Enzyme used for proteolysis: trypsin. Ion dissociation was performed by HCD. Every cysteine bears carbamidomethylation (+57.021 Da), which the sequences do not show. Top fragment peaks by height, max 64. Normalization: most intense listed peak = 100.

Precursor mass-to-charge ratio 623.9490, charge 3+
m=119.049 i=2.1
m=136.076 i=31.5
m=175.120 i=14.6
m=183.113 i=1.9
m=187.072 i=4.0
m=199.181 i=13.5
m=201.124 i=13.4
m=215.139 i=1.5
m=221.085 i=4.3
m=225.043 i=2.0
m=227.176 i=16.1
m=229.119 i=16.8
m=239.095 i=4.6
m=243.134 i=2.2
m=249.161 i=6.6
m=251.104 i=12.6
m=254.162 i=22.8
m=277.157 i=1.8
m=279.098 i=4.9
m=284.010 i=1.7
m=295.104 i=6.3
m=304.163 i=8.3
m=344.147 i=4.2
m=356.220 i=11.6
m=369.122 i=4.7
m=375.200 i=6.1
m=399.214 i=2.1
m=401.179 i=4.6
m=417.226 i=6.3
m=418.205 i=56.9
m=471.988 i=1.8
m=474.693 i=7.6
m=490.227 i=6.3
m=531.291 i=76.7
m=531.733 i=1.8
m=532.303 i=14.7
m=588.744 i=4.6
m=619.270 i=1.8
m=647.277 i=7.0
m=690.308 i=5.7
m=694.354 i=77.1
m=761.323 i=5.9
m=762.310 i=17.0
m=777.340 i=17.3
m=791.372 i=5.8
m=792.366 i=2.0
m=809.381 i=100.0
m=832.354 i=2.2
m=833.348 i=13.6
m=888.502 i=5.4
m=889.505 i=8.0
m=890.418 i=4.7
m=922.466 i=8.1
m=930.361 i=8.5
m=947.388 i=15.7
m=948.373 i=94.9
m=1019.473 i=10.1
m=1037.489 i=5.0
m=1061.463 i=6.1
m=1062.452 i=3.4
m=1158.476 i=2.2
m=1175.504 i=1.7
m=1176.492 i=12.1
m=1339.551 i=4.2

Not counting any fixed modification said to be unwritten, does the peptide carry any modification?
Yes. What should be reported: deamidation on N4.

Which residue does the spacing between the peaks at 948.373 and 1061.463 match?
A gap of 113.090 fits leucine or isoleucine (L/I), residue mass 113.084.

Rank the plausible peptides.
RPYN(deam)DDADIDYINER 99%

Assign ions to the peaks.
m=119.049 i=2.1 [unassigned]
m=136.076 i=31.5 [imm(Y)]
m=175.120 i=14.6 [y1]
m=183.113 i=1.9 [unassigned]
m=187.072 i=4.0 [internal DA]
m=199.181 i=13.5 [unassigned]
m=201.124 i=13.4 [internal DI-CO]
m=215.139 i=1.5 [unassigned]
m=221.085 i=4.3 [unassigned]
m=225.043 i=2.0 [unassigned]
m=227.176 i=16.1 [unassigned]
m=229.119 i=16.8 [internal DI]
m=239.095 i=4.6 [unassigned]
m=243.134 i=2.2 [unassigned]
m=249.161 i=6.6 [internal YI-CO]
m=251.104 i=12.6 [internal YN(deam)-CO]
m=254.162 i=22.8 [b2]
m=277.157 i=1.8 [internal YI]
m=279.098 i=4.9 [internal YN(deam)]
m=284.010 i=1.7 [unassigned]
m=295.104 i=6.3 [unassigned]
m=304.163 i=8.3 [y2]
m=344.147 i=4.2 [internal DID]
m=356.220 i=11.6 [unassigned]
m=369.122 i=4.7 [unassigned]
m=375.200 i=6.1 [unassigned]
m=399.214 i=2.1 [b3-H2O]
m=401.179 i=4.6 [y3-NH3]
m=417.226 i=6.3 [b3]
m=418.205 i=56.9 [y3]
m=471.988 i=1.8 [unassigned]
m=474.693 i=7.6 [b8^2+]
m=490.227 i=6.3 [unassigned]
m=531.291 i=76.7 [y4]
m=531.733 i=1.8 [unassigned]
m=532.303 i=14.7 [unassigned]
m=588.744 i=4.6 [b10^2+]
m=619.270 i=1.8 [unassigned]
m=647.277 i=7.0 [b5]
m=690.308 i=5.7 [unassigned]
m=694.354 i=77.1 [y5]
m=761.323 i=5.9 [unassigned]
m=762.310 i=17.0 [b6]
m=777.340 i=17.3 [unassigned]
m=791.372 i=5.8 [y6-H2O]
m=792.366 i=2.0 [unassigned]
m=809.381 i=100.0 [y6]
m=832.354 i=2.2 [unassigned]
m=833.348 i=13.6 [b7]
m=888.502 i=5.4 [unassigned]
m=889.505 i=8.0 [unassigned]
m=890.418 i=4.7 [unassigned]
m=922.466 i=8.1 [y7]
m=930.361 i=8.5 [b8-H2O]
m=947.388 i=15.7 [unassigned]
m=948.373 i=94.9 [b8]
m=1019.473 i=10.1 [y8-H2O]
m=1037.489 i=5.0 [y8]
m=1061.463 i=6.1 [b9]
m=1062.452 i=3.4 [unassigned]
m=1158.476 i=2.2 [b10-H2O]
m=1175.504 i=1.7 [unassigned]
m=1176.492 i=12.1 [b10]
m=1339.551 i=4.2 [b11]

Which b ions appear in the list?
b2, b3, b5, b6, b7, b8, b9, b10 and b11.

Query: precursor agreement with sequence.
m/z (calc) = 623.9465; error = +4.0 ppm.